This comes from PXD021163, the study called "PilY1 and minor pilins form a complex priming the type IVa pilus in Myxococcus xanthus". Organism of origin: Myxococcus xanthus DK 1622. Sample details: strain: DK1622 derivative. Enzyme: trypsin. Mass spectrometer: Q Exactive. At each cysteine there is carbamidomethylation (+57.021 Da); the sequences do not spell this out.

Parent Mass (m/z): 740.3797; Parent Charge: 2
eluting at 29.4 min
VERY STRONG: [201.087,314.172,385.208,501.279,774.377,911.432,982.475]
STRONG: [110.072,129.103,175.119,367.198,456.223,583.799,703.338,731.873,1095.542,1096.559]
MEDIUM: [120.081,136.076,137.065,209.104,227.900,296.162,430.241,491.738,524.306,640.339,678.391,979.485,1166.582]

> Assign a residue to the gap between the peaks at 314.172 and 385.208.
Observed difference: 71.036. Matching residue: alanine (A). Residue mass: 71.037.

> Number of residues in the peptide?
Residues: 15.

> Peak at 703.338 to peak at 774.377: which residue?
The spacing of 71.039 matches alanine (A), whose residue mass is 71.037.

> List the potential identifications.
EALALAHASDAPSAR
Assignment confidence: 99%
Alternative assignments: none in contention

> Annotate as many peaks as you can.
m/z 110.072: Imm-H
m/z 175.119: y(1)
m/z 201.087: b(2)
m/z 209.104: internal AH
m/z 296.162: b(3)-H2O
m/z 314.172: b(3)
m/z 367.198: b(4)-H2O
m/z 385.208: b(4)
m/z 430.241: y(4)
m/z 456.223: y(9)^2+
m/z 491.738: y(10)^2+
m/z 501.279: y(5)
m/z 583.799: y(12)^2+
m/z 640.339: y(13)^2+
m/z 703.338: y(7)
m/z 731.873: parent-NH3^2+
m/z 774.377: y(8)
m/z 911.432: y(9)
m/z 979.485: b(10)
m/z 982.475: y(10)
m/z 1095.542: y(11)
m/z 1166.582: y(12)

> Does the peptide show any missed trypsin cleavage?
No missed cleavages.

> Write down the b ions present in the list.
b2, b3, b4 and b10.

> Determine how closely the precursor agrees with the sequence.
That is an error of -2.0 ppm, since the calculated m/z is 740.3812.